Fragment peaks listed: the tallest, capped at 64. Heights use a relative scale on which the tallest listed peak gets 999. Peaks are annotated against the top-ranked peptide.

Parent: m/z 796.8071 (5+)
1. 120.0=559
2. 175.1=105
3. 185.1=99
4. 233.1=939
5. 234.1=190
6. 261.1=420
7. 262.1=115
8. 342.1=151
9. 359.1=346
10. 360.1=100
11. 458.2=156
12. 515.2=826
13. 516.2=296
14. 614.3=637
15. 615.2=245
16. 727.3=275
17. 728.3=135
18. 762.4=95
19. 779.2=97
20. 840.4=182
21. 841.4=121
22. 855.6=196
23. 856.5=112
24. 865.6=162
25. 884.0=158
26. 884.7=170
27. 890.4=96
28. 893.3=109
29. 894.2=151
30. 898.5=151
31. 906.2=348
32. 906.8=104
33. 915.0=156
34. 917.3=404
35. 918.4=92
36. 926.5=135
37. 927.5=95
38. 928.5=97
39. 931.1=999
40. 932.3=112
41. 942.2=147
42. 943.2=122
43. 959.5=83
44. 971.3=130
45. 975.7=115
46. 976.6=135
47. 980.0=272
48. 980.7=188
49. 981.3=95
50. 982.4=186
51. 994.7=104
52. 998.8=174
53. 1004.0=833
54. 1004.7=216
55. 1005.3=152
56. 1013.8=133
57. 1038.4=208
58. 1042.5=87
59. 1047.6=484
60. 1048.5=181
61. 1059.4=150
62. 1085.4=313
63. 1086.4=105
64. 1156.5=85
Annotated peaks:
m/z 120.0: immonium F
m/z 175.1: y1
m/z 233.1: a2
m/z 261.1: b2
m/z 262.1: y2
m/z 342.1: b3-H2O or y3-NH3
m/z 359.1: y3
m/z 458.2: y4
m/z 515.2: y5
m/z 516.2: y5 iso1
m/z 614.3: y6
m/z 615.2: y6 iso1
m/z 727.3: y7
m/z 728.3: y7 iso1
m/z 762.4: y14^2
m/z 840.4: y8
m/z 841.4: y8 iso1
m/z 928.5: y17^2
m/z 1004.0: b27^3
m/z 1013.8: y27^3
m/z 1042.5: y10
m/z 1047.6: b28^3
m/z 1059.4: y28^3
m/z 1085.4: b29^3
m/z 1156.5: y11
Rank 1: FIVSDTAAHIVNTWRPSTQNM(ox)AHVMNAMLIVGVPSR
Assignment confidence: more likely than not, 65%
Next best: FIVSDTAAHIVNTWRPSTQNMAHVM(ox)NAMLIVGVPSR, less likely, 30%
Source protein: Protein asunder (Asun, Q9VEX5); Organism: Drosophila melanogaster; Precursor neutral mass: 3978.999 Da

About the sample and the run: The study's record names Drosophila melanogaster and Homo sapiens. The sample: strain: S2. Proteins were digested with trypsin. Data were collected on Orbitrap Fusion. The fragment scans are low resolution (about ±0.5 m/z).